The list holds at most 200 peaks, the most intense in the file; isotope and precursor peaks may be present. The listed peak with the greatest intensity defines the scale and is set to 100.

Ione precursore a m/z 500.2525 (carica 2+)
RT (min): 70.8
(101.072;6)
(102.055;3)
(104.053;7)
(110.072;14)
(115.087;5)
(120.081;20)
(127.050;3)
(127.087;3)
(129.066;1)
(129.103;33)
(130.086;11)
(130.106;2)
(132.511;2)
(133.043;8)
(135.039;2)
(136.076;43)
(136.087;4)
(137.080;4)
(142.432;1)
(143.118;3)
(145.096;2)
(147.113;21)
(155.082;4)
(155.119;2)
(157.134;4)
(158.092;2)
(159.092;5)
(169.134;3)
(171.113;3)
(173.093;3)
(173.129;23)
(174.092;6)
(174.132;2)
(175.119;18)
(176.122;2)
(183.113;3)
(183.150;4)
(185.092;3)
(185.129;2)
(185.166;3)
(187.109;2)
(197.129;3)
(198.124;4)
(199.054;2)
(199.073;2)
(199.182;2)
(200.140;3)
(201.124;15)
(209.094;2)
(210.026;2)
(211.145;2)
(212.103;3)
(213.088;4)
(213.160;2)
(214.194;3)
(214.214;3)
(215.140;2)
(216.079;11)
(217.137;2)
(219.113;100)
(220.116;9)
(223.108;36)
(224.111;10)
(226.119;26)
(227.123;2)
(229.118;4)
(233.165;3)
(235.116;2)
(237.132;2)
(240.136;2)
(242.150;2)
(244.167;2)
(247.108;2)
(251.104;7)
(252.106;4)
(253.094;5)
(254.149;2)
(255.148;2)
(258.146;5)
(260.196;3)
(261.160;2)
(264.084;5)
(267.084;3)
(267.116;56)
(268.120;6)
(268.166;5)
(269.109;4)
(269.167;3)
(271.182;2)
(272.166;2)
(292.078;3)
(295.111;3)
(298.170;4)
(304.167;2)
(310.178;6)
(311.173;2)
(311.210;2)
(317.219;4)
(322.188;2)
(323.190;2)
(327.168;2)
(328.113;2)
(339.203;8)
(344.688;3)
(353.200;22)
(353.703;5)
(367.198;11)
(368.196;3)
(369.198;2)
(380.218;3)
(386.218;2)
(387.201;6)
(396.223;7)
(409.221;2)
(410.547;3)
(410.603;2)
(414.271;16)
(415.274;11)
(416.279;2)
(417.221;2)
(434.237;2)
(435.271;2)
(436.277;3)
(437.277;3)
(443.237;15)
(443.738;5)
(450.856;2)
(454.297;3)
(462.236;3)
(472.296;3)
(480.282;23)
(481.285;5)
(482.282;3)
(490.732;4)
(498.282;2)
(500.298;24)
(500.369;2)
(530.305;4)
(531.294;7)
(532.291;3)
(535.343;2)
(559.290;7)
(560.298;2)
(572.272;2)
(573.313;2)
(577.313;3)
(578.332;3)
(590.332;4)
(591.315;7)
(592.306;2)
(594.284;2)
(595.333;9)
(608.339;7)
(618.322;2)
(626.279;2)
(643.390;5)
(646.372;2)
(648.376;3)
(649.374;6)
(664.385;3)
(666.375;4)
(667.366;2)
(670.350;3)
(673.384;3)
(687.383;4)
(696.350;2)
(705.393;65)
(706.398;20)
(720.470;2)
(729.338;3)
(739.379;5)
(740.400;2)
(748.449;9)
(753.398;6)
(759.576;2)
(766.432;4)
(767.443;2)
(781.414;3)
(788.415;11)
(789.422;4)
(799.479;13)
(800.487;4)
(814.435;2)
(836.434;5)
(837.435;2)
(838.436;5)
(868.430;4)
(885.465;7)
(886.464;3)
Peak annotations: 147.113 = y1+, 310.178 = y2+, 367.198 = y3+, 480.282 = y4+, 608.339 = y5+, 705.393 = y6+, 353.200 = y6++, 836.434 = y7+, 295.111 = b2+, 129.103 = y1-H2O+, 130.086 = y1-NH3+, 591.315 = y5-NH3+, 344.688 = y6-NH3++, 267.116 = a2+, 339.203 = internal-PQL, 396.223 = internal-PQLG, 462.236 = internal-QLGY, 559.290 = internal-PQLGY, 101.072 = Imm-Q, 104.053 = Imm-M, 136.076 = Imm-Y, 130.106 = y1-H2O+ 13C, 137.080 = Imm-Y 13C, 268.120 = a2+ 13C, 353.703 = y6++ 13C, 481.285 = y4+ 13C, 706.398 = y6+ 13C, 837.435 = y7+ 13C
Rank 1: YMPQLGYK - very high
Elemental formula: C47H70N10O12S; Calculated mass: 998.4895 Da; Mass error: +0.9 ppm; Share of listed intensity explained: 33%; Bond coverage: 7 of 7; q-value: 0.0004; Order taken from the database: none

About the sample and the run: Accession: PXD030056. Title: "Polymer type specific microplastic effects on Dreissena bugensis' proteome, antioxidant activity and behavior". The sample was prepared from Dreissena rostriformis bugensis. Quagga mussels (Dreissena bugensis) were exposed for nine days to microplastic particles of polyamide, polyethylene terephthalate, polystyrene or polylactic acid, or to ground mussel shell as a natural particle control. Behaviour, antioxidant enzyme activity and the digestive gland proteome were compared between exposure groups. Experimental condition: material: digestive gland. Cleavage enzyme: trypsin. The data come from Q Exactive HF-X.